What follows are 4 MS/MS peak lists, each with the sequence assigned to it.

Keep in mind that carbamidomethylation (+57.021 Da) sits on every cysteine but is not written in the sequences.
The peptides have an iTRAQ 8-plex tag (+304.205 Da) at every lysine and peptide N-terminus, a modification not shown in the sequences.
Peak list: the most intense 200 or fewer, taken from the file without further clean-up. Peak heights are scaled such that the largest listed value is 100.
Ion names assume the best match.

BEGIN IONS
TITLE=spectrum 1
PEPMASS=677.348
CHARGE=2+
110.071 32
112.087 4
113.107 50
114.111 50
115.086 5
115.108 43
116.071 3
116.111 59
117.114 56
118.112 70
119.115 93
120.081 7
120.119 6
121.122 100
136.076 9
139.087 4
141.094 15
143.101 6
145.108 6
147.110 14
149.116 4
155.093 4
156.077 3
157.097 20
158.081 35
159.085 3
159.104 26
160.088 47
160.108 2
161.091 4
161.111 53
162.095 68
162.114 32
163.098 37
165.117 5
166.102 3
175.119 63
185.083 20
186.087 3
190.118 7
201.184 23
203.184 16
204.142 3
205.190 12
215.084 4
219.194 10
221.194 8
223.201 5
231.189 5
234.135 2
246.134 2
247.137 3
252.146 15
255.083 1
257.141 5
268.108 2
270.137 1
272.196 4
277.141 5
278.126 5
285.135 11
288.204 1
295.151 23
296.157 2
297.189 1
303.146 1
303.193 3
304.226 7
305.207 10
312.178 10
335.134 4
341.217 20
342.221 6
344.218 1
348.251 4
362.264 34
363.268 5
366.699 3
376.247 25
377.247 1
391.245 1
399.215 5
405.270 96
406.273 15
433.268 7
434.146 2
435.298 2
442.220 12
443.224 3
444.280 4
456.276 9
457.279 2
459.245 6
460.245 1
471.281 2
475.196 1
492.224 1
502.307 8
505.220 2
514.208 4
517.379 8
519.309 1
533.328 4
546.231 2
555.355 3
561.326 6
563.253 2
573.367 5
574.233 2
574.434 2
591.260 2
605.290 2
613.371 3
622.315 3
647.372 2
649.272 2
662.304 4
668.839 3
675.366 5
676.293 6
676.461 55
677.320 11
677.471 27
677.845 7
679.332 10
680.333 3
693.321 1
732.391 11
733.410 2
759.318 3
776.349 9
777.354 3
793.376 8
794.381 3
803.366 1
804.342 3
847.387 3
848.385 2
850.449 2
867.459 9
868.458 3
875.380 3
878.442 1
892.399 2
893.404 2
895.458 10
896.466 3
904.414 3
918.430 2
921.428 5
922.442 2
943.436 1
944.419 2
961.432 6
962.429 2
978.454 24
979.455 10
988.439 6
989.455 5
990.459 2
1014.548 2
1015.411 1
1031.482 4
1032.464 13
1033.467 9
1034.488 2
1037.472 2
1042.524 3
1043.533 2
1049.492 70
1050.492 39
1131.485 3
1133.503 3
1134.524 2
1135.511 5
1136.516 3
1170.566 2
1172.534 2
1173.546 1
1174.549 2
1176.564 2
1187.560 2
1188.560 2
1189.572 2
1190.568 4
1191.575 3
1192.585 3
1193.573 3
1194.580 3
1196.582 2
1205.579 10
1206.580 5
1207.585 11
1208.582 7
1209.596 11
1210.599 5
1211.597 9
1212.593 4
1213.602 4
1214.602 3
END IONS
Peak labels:
* 110.071 = Imm-H
* 112.087 = Imm-R-NH3
* 113.107 = tag reporter
* 114.111 = tag reporter
* 115.108 = tag reporter
* 116.111 = tag reporter
* 117.114 = tag reporter
* 118.112 = tag reporter
* 119.115 = tag reporter
* 120.119 = tag reporter
* 121.122 = tag reporter
* 136.076 = Imm-Y
* 175.119 = y1
* 295.151 = y2-NH3
* 296.157 = y2-NH3 M+1
* 303.146 = y4-NH3^2+
* 312.178 = y2
* 335.134 = int NGY
* 348.251 = a1
* 376.247 = b1
* 377.247 = b1 M+1
* 405.270 = a2
* 406.273 = a2 M+1
* 433.268 = b2
* 442.220 = y3-NH3
* 443.224 = y3-NH3 M+1
* 459.245 = y3
* 460.245 = y3 M+1
* 505.220 = int GYFH
* 533.328 = a3
* 561.326 = b3
* 605.290 = y4-NH3
* 622.315 = y4
* 647.372 = a4
* 662.304 = y5-NH3
* 668.839 = prec-NH3^2+
* 675.366 = b4
* 679.332 = y5
* 680.333 = y5 M+1
* 732.391 = b5
* 776.349 = y6-NH3
* 777.354 = y6-NH3 M+1
* 793.376 = y6
* 794.381 = y6 M+1
* 867.459 = a6
* 868.458 = a6 M+1
* 878.442 = b6-NH3
* 895.458 = b6
* 896.466 = b6 M+1
* 904.414 = y7-NH3
* 921.428 = y7
* 961.432 = y8-NH3
* 962.429 = y8-NH3 M+1
* 978.454 = y8
* 979.455 = y8 M+1
* 1042.524 = b7
* 1043.533 = b7 M+1
Likeliest peptide: AGQNGYFHR (very high, 99%)
Calculated monoisotopic mass: 1352.6892 Da
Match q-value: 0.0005
Source protein: 60S ribosomal protein L3 (PHATR_13361, B5Y405)
Neutral mass: 1352.681 Da

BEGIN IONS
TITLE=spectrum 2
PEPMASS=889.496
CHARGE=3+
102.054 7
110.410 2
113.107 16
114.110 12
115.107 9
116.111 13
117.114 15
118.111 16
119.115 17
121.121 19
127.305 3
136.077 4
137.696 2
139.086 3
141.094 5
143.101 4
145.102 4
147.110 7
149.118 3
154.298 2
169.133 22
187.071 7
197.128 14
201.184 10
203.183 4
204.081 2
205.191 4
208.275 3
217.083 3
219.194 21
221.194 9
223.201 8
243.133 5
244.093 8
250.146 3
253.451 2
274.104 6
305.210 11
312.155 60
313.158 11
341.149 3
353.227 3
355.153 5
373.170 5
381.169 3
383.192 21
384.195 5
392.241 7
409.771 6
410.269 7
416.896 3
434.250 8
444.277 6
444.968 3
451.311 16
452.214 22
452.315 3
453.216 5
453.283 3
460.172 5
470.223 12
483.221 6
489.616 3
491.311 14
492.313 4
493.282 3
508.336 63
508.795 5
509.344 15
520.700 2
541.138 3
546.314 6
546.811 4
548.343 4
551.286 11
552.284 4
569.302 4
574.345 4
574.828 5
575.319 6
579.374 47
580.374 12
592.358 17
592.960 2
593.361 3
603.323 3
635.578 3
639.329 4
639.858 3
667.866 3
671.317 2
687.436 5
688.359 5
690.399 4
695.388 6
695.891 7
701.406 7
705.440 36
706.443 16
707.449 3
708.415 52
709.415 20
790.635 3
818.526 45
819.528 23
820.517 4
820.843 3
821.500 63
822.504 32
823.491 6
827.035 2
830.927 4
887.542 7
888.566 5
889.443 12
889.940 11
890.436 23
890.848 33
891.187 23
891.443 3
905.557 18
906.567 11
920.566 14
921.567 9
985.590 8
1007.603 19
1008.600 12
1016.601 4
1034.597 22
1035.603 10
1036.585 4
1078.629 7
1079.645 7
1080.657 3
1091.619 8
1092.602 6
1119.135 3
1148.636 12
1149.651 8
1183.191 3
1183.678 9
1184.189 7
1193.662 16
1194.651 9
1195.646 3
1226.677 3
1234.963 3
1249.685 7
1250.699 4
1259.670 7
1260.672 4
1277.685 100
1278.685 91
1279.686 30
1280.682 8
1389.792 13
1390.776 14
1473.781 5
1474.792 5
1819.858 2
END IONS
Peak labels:
* 102.054 = Imm-E
* 113.107 = tag reporter
* 114.110 = tag reporter
* 115.107 = tag reporter
* 116.111 = tag reporter
* 117.114 = tag reporter
* 118.111 = tag reporter
* 119.115 = tag reporter
* 121.121 = tag reporter
* 169.133 = int PV-CO
* 187.071 = int EG
* 197.128 = int PV
* 243.133 = int IE
* 244.093 = int EGG
* 274.104 = int SEG
* 305.210 = intact tag
* 312.155 = int PVD
* 313.158 = int PVD M+1
* 373.170 = int VDAS
* 383.192 = int GEPV
* 384.195 = int GEPV M+1
* 392.241 = b1
* 451.311 = y1
* 452.315 = y1 M+1
* 470.223 = int PVDAS
* 491.311 = b2
* 492.313 = b2 M+1
* 508.336 = y2
* 509.344 = y2 M+1
* 574.345 = b3-H2O
* 579.374 = y3
* 580.374 = y3 M+1
* 592.358 = b3
* 593.361 = b3 M+1
* 687.436 = b4-H2O
* 690.399 = y4-H2O
* 695.388 = y11^2+
* 695.891 = y11^2+ M+1
* 705.440 = b4
* 706.443 = b4 M+1
* 707.449 = b4 M+2
* 708.415 = y4
* 709.415 = y4 M+1
* 818.526 = b5
* 819.528 = b5 M+1
* 821.500 = y5
* 822.504 = y5 M+1
* 887.542 = b6-H2O
* 905.557 = b6
* 906.567 = b6 M+1
* 920.566 = y6
* 921.567 = y6 M+1
* 1007.603 = y7
* 1008.600 = y7 M+1
* 1034.597 = b7
* 1035.603 = b7 M+1
* 1078.629 = y8
* 1091.619 = b8
* 1148.636 = b9
* 1193.662 = y9
* 1249.685 = a10
* 1250.699 = a10 M+1
* 1259.670 = b10-H2O
* 1260.672 = b10-H2O M+1
* 1277.685 = b10
* 1278.685 = b10 M+1
* 1279.686 = b10 M+2
* 1280.682 = b10 M+3
* 1389.792 = y11
Likeliest peptide: SVTILSEGGEPVDASVIEAGK (very high, 99%)
Calculated monoisotopic mass: 2665.4635 Da
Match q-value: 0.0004
Source protein: Cytosol aminopeptidase domain-containing protein (PTTT1_LOCUS52134, A0A8J9XCY1)
Neutral mass: 2665.466 Da

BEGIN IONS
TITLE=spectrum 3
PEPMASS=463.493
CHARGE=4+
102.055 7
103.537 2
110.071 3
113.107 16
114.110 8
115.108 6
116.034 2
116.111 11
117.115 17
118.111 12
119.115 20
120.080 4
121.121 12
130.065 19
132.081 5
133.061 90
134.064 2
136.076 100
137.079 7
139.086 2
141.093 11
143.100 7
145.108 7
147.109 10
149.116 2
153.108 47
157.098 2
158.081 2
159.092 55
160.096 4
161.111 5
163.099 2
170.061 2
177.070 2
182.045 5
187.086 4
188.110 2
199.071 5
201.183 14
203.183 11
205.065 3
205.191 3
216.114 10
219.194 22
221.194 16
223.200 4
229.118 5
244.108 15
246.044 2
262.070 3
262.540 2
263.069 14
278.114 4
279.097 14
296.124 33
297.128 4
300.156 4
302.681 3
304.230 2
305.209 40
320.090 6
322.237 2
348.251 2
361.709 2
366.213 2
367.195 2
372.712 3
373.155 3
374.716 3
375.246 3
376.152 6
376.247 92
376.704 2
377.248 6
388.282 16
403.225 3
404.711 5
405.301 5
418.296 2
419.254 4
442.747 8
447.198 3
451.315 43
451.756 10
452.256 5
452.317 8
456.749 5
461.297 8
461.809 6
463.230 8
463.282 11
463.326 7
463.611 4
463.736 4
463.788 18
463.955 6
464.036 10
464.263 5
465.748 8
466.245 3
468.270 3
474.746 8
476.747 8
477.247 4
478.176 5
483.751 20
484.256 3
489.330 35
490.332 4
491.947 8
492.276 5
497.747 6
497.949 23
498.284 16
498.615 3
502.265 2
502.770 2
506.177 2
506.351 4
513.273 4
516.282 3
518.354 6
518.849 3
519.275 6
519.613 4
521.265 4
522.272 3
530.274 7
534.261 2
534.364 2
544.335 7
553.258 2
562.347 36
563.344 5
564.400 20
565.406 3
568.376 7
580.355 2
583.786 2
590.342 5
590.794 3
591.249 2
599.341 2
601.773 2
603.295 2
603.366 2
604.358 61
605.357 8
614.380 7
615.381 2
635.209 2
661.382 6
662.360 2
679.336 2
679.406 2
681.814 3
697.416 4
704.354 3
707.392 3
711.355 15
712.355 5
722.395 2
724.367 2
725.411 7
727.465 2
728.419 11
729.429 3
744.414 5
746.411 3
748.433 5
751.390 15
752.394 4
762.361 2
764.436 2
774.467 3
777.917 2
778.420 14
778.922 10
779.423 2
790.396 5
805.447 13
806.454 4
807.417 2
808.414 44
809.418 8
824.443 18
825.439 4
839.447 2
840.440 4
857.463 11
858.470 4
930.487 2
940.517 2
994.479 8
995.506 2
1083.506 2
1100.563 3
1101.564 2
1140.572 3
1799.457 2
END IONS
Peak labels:
* 102.055 = Imm-E
* 113.107 = tag reporter
* 114.110 = tag reporter
* 115.108 = tag reporter
* 116.111 = tag reporter
* 117.115 = tag reporter
* 118.111 = tag reporter
* 119.115 = tag reporter
* 121.121 = tag reporter
* 133.061 = y1
* 134.064 = y1 M+1
* 136.076 = Imm-Y
* 137.079 = Imm-Y M+1
* 159.092 = Imm-W
* 160.096 = Imm-W M+1
* 177.070 = int M[Oxidation]G-CO
* 205.065 = int M[Oxidation]G
* 216.114 = int GW-CO
* 229.118 = int LD
* 244.108 = int GW
* 263.069 = int DM[Oxidation]
* 278.114 = y2-H2O
* 279.097 = y2-NH3
* 296.124 = y2
* 297.128 = y2 M+1
* 305.209 = intact tag
* 320.090 = int DM[Oxidation]G
* 348.251 = a1
* 376.152 = int LDM[Oxidation]
* 376.247 = b1
* 377.248 = b1 M+1
* 489.330 = b2
* 490.332 = b2 M+1
* 513.273 = y5-H2O^2+
* 544.335 = int EK-H2O
* 562.347 = int EK
* 604.358 = b3
* 605.357 = b3 M+1
* 681.814 = y8^2+
* 725.411 = int EKY
* 728.419 = y3
* 729.429 = y3 M+1
* 744.414 = b5-CH4SO
* 751.390 = b4
* 752.394 = b4 M+1
* 778.420 = b8^2+
* 778.922 = b8^2+ M+1
* 779.423 = b8^2+ M+2
* 790.396 = b5-H2O
* 805.447 = int GWEK
* 806.454 = int GWEK M+1
* 808.414 = b5
* 809.418 = b5 M+1
* 839.447 = y4-H2O
* 840.440 = y4-NH3
* 857.463 = y4
* 858.470 = y4 M+1
* 994.479 = b6
* 1100.563 = y6
* 1101.564 = y6 M+1
Likeliest peptide: ALDM[Oxidation]GWEKYN (very high, 99%)
Calculated monoisotopic mass: 1849.9494 Da
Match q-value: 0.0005
Source protein: 40S ribosomal protein S29 (PTTT1_LOCUS7787, A0A8J9SFN8)
Neutral mass: 1849.943 Da

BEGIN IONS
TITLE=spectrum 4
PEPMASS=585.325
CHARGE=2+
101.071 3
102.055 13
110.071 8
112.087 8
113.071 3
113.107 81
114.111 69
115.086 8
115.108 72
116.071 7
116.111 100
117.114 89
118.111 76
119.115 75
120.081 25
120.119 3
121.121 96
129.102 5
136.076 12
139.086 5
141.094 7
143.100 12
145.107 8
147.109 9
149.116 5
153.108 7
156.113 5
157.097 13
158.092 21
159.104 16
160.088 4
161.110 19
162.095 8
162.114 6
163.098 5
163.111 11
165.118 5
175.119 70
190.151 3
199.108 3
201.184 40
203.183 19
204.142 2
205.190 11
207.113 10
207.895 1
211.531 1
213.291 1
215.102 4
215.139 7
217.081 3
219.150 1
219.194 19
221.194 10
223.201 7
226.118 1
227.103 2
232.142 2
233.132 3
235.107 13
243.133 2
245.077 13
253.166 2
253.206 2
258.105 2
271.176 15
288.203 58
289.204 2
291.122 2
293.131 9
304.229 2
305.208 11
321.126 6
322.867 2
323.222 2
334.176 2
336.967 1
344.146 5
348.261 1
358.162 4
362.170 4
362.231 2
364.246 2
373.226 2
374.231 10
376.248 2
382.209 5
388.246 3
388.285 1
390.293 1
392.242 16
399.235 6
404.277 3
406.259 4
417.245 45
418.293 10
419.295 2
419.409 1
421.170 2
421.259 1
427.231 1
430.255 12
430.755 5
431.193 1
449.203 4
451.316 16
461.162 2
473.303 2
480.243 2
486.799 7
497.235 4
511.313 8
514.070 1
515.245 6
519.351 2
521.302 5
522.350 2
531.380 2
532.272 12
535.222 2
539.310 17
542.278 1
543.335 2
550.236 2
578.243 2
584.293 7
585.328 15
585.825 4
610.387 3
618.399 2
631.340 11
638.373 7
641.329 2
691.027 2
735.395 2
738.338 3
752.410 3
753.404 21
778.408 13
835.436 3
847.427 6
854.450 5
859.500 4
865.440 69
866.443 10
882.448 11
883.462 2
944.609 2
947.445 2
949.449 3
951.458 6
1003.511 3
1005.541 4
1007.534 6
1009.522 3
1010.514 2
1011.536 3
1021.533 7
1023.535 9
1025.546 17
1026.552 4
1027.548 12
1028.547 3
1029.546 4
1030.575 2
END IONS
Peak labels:
* 102.055 = Imm-E
* 112.087 = Imm-R-NH3
* 113.107 = tag reporter
* 114.111 = tag reporter
* 115.108 = tag reporter
* 116.111 = tag reporter
* 117.114 = tag reporter
* 118.111 = tag reporter
* 119.115 = tag reporter
* 120.119 = tag reporter
* 121.121 = tag reporter
* 158.092 = y1-NH3
* 175.119 = y1
* 271.176 = y2-NH3
* 288.203 = y2
* 289.204 = y2 M+1
* 344.146 = int VDE
* 358.162 = int DEL
* 362.170 = int FVD
* 364.246 = a1
* 392.242 = b1
* 399.235 = y3-H2O
* 417.245 = y3
* 511.313 = a2
* 515.245 = y4-NH3
* 521.302 = b2-H2O
* 532.272 = y4
* 539.310 = b2
* 585.328 = prec^2+
* 585.825 = prec^2+ M+1
* 610.387 = a3
* 631.340 = y5
* 638.373 = b3
* 735.395 = b4-H2O
* 753.404 = b4
* 778.408 = y6
* 854.450 = a5
* 882.448 = b5
Likeliest peptide: SFVDELR (very high, 99%)
Calculated monoisotopic mass: 1168.6395 Da
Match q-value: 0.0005
Source protein: Uncharacterized protein (PTTT1_LOCUS12879, A0A8J9X1Q0)
Neutral mass: 1168.635 Da

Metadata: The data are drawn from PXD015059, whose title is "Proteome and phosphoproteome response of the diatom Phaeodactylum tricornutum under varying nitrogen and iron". The biological material was derived from Phaeodactylum tricornutum. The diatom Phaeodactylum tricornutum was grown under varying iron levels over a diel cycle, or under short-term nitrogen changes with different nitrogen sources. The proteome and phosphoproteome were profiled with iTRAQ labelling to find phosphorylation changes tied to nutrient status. Digested with trypsin. The measurements were made on LTQ Orbitrap Velos.